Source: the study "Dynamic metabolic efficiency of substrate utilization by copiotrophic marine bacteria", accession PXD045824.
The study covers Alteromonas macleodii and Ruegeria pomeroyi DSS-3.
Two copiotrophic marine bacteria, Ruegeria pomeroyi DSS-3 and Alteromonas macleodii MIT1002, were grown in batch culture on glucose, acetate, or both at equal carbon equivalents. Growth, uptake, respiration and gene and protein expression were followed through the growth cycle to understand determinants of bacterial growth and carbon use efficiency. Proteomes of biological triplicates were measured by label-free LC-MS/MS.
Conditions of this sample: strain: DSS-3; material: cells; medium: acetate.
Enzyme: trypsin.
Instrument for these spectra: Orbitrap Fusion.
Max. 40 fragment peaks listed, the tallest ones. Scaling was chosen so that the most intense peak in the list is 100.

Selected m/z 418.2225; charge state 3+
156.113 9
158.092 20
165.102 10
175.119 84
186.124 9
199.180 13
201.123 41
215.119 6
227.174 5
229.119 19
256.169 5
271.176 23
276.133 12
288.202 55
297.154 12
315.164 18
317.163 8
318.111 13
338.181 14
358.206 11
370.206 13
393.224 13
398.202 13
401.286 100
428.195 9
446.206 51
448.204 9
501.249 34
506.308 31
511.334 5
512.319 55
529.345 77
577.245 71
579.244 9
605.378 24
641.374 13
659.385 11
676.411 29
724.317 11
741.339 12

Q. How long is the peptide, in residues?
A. It contains 10 residues.

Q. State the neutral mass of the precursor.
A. Computed: 1251.646 Da. Method: (m/z − 1.00728) × 3.

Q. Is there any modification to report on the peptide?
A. Negative.

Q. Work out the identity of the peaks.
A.
ion	m/z
y1	175.12
y2	288.20
y3	401.29
y4	529.35
y5	676.41
b2	186.12
b3	315.16
b4	446.21
b5	577.25
b6	724.32
y1-NH3	158.09
y2-NH3	271.18
y4-H2O	511.33
y4-NH3	512.32
y5-NH3	659.39
b3-H2O	297.15
b4-H2O	428.20
internal-IL-CO	199.18
internal-IL	227.17
internal-FQ	276.13
internal-GEM	318.11

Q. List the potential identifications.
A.
* KGEMMFQILR: high, 99%

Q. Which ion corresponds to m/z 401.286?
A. For m/z 401.286, the assignment is y3: the last 3 residues (ILR), charge 1+.

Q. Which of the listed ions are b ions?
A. b2, b3, b4, b5 and b6.

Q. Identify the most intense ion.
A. What appears at m/z 401.286 is y3, namely the last 3 residues (ILR), charge 1+.